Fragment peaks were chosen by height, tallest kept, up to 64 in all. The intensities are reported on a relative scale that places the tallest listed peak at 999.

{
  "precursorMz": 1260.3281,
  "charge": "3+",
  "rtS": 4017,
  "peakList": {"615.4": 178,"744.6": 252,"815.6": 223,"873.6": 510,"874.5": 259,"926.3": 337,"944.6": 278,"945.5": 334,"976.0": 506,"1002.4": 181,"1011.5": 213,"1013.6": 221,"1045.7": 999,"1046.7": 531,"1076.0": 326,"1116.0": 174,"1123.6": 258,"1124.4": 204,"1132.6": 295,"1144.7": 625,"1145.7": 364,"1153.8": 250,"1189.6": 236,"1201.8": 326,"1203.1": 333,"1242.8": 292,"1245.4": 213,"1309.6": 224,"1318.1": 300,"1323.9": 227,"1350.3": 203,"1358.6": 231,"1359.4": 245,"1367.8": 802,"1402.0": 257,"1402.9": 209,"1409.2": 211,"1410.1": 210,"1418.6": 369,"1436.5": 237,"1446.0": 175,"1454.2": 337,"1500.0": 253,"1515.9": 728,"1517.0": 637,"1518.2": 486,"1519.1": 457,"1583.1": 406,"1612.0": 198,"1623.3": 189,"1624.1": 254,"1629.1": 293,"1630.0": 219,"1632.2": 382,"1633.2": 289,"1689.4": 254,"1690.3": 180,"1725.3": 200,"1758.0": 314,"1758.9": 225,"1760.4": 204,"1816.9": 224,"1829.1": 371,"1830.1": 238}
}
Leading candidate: LN[Deamidated]GGAM[Oxidation]RVPTPNVSLVDLVAELNQEVTAEEVNAALK [uncertain]; else LNGGAM[Oxidation]RVPTPN[Deamidated]VSLVDLVAELNQEVTAEEVNAALK [outside chance]; else LNGGAM[Oxidation]R[Deamidated]VPTPNVSLVDLVAELNQEVTAEEVNAALK [outside chance]
Taxon: Bacillus subtilis
Measured neutral mass: 3777.962 Da
What each peak is (best match): y10 = 1045.7; b26++ = 1367.8; y14 = 1515.9; y14 13C = 1517.0; y11 = 1144.7; y10 13C = 1046.7; y8 = 873.6; b19++ = 976.0; b30++ = 1583.1; b31++ = 1632.2; y17 = 1829.1; b27++ = 1418.6; y11 13C = 1145.7; b28++ = 1454.2; b21++ = 1076.0; y16 = 1758.0; b25++ = 1318.1; b22++ = 1132.6; y15 = 1629.1; y9 = 944.6; y8 13C = 874.5; b32++ = 1689.4; y7 = 744.6; y17 13C = 1830.1; b23++ = 1189.6; y16 13C = 1758.9; b35++ = 1816.9; y15 13C = 1630.0; b34++ = 1760.4; b33++ = 1725.3; y15-NH3 = 1612.0; y6 = 615.4

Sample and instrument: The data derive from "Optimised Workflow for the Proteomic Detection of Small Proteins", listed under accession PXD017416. Sample: Bacillus subtilis subsp. subtilis str. 168. Conditions of this sample: strain: 168 trp+; material: cells (intracellular proteins); extract: Lys-C digest; method: LTQ Orbitrap Elite, CID. The spectra were recorded with CID fragmentation. Fragment masses are of low resolution, good to about 0.5 m/z.